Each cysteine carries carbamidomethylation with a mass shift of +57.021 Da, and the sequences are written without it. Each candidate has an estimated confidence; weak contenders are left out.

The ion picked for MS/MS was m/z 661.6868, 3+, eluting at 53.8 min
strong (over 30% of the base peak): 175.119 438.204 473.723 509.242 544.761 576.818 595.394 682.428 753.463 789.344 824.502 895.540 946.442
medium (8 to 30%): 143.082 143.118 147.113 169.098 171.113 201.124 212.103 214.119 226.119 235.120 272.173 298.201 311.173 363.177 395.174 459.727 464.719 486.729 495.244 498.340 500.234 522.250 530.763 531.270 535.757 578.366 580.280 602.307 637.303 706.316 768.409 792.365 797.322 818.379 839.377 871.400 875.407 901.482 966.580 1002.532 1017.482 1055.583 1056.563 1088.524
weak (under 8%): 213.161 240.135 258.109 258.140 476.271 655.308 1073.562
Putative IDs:
#1 PQHPAASEGAAAAAASPPLLR, 0.99
Modifications: none; Formula: C86H139N27O27; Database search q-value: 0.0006; Source protein: Synaptic vesicle membrane protein VAT-1 homolog (VAT1, Q99536); Organism: Homo sapiens; Observed mass: 1982.039 Da; Residues the ladder does not order: P1-Q2, P4-A5, S7-E8, P18-L20
Explained peaks:
m/z 143.08: int(AA)
m/z 169.10: int(PA)
m/z 175.12: y1
m/z 214.12: int(AAA)
m/z 226.12: b2
m/z 235.12: int(HP)
m/z 240.14: int(PAA)
m/z 258.11: int(EGA)
m/z 298.20: y5^2
m/z 363.18: b3
m/z 438.20: b9^2
m/z 464.72: b10-H2O^2
m/z 473.72: b10^2
m/z 498.34: y4
m/z 500.23: b11-H2O^2
m/z 509.24: b11^2
m/z 531.27: b5
m/z 535.76: b12-H2O^2
m/z 544.76: b12^2
m/z 578.37: y5-NH3
m/z 580.28: b13^2
m/z 595.39: y5
m/z 602.31: b6
m/z 682.43: y6
m/z 753.46: y7
m/z 818.38: b8
m/z 824.50: y8
m/z 875.41: b9
m/z 895.54: y9
m/z 946.44: b10
m/z 966.58: y10
m/z 1017.48: b11
m/z 1088.52: b12

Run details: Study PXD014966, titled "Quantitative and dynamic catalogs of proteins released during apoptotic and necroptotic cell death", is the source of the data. Material from Homo sapiens was analysed. Conditions of this sample: time: 7 h; method: label-free. For digestion, trypsin was used. Ion dissociation was performed by HCD.